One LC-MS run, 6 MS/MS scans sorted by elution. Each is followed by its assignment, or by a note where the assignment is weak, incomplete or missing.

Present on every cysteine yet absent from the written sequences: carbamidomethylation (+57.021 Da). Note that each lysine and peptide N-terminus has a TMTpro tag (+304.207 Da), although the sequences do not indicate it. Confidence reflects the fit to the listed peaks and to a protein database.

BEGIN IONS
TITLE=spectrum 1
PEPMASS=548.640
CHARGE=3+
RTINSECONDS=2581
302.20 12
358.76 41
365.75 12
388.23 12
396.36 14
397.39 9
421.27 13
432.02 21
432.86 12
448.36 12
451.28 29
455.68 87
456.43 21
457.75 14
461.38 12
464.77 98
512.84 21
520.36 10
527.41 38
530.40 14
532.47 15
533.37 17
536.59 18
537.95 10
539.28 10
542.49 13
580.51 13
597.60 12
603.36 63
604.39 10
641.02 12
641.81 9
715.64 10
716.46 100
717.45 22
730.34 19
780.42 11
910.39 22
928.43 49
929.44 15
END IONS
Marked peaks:
mz,ion
358.76,b4++
365.75,y7++
455.68,y9-H2O++
457.75,b6++
464.77,y9++
532.47,b2+
603.36,b3+
604.39,b3+ M+1
641.02,b10-H2O++
716.46,b4+
717.45,b4+ M+1
730.34,y7+
910.39,y9-H2O+
928.43,y9+
929.44,y9+ M+1
Plausible peptides:
1. VQALPTPATN(deam)GNR (60%)
2. VQALPTPATNGN(deam)R (10%)
Positional isomers that this scan does not fully resolve.

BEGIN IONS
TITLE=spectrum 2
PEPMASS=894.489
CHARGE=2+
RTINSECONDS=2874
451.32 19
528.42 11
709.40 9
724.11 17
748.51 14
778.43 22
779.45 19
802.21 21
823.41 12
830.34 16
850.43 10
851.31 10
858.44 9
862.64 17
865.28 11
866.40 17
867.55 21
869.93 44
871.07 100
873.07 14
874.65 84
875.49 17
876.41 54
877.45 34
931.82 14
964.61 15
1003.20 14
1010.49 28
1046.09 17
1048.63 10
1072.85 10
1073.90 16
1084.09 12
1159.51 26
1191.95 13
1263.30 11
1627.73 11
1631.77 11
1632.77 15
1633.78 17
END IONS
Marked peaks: none made
Plausible peptides: unassigned

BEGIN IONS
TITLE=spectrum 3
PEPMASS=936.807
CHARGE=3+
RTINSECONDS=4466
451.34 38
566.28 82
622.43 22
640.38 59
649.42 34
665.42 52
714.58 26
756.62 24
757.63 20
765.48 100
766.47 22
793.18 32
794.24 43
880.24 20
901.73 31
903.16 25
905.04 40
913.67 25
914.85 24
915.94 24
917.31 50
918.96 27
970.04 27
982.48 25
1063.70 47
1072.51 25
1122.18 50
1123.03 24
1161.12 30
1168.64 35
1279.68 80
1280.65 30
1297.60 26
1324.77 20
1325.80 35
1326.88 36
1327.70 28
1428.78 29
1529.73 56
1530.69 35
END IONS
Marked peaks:
mz,ion
451.34,y1+
566.28,y2+
622.43,b3+
640.38,b10-H2O++ or y9++
649.42,b10++
665.42,y3+
756.62,y11++ or b12-H2O++
765.48,b12++
905.04,b15-H2O++
982.48,y6+
1063.70,b18-H2O++
1072.51,b18++
1122.18,b19++
1168.64,b9+
1279.68,y9+
1280.65,y9+ M+1
1297.60,b10+
1428.78,b11+
1529.73,b12+
1530.69,b12+ M+1
Plausible peptides:
1. GLFSSDSGIEMTPAESTEVN(deam)K (99%)
Explained intensity: 61%

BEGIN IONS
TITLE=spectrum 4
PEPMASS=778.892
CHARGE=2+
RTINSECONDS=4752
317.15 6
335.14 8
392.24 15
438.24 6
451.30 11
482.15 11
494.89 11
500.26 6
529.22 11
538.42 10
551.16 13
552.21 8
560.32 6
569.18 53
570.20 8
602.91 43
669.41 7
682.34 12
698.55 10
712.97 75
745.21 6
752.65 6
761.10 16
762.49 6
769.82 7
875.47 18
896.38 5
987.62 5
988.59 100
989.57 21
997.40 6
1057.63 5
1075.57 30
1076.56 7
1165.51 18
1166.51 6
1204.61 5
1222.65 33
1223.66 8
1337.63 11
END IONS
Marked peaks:
mz,ion
317.15,y3-H2O+
335.14,y3+
392.24,b1+
482.15,y4+
551.16,y5-H2O+
560.32,b3+
569.18,y5+
570.20,y5+ M+1
682.34,y6+
762.49,b5+
769.82,parent-H2O++
875.47,b6+
988.59,b7+
989.57,b7+ M+1
997.40,y9+
1057.63,b8-H2O+
1075.57,b8+
1076.56,b8+ M+1
1165.51,y11+
1166.51,y11+ M+1
1204.61,b9-H2O+
1222.65,b9+
1223.66,b9+ M+1
1337.63,b10+
Plausible peptides:
1. SPASDLLSFDSN (99%)
Explained intensity: 64%

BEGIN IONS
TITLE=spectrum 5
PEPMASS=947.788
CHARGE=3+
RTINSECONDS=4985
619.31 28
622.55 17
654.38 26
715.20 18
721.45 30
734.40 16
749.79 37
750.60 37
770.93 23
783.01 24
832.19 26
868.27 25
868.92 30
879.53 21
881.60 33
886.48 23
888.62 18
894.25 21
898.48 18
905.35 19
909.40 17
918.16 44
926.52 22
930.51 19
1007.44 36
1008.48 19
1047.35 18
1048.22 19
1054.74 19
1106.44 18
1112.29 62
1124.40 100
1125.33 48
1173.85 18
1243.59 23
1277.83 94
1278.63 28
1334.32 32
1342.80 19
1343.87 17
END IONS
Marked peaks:
mz,ion
619.31,y5+
622.55,y10++
654.38,b2+
734.40,y6+
868.92,b12++
879.53,b4+
894.25,y7+
918.16,b13++
1007.44,y8+
1054.74,b15++
1106.44,y9+
1112.29,b16++
1243.59,y10+
1277.83,b19++
1334.32,b20++
1342.80,y11+
1343.87,y11+ M+1
Plausible peptides:
1. YWPQEAGEYAVHVLCN(deam)SEDIR (98%)
Explained intensity: 45%

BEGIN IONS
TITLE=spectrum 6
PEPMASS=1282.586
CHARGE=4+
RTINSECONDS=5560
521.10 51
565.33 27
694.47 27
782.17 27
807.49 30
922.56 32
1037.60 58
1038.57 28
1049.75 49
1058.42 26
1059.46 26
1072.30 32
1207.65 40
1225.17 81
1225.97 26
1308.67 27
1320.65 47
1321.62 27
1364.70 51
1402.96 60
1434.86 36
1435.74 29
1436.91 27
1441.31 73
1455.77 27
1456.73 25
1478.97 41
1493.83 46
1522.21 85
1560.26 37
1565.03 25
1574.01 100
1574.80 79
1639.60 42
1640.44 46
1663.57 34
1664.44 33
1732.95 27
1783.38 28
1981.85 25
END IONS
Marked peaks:
mz,ion
565.33,y2+
694.47,y3+
807.49,y4+
922.56,y5+
1037.60,y6+
1038.57,y6+ M+1
1049.75,y24+++
1058.42,b6+
1072.30,y16++
1207.65,y8+
1225.17,b28+++
1308.67,y9+
1320.65,b8+
1321.62,b8+ M+1
1364.70,b32+++
1402.96,b33+++
1434.86,y34+++
1441.31,b34+++
1455.77,y10+
1456.73,y10+ M+1
1478.97,b35+++
1574.01,y24++
1639.60,y25++
1981.85,b14+
Plausible peptides:
1. NDYEMTFN(deam)NETSVMPCEDDHHLPTVQFDFTGIDDLENK (25%)
2. NDYEMTFNNETSVMPCEDDHHLPTVQFDFTGIDDLENK at M+1 (25%)
3. N(deam)DYEMTFNNETSVMPCEDDHHLPTVQFDFTGIDDLENK (15%)
4. NDYEMTFNN(deam)ETSVMPCEDDHHLPTVQFDFTGIDDLENK (10%)

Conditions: The specimen is from Homo sapiens. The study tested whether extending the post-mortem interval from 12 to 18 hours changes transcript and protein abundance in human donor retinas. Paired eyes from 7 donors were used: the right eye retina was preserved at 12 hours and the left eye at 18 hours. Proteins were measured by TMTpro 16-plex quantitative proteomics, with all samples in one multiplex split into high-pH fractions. Sample details: material: retina (macular punch inferior to fovea); mixed in multiplex: post-mortem interval 12 h and 18 h, 7 donors; fraction: high pH fraction 22% acetonitrile. Proteins were digested with trypsin. Data were collected with CID fragmentation on Orbitrap Eclipse. Fragment m/z values are accurate only to about 0.5.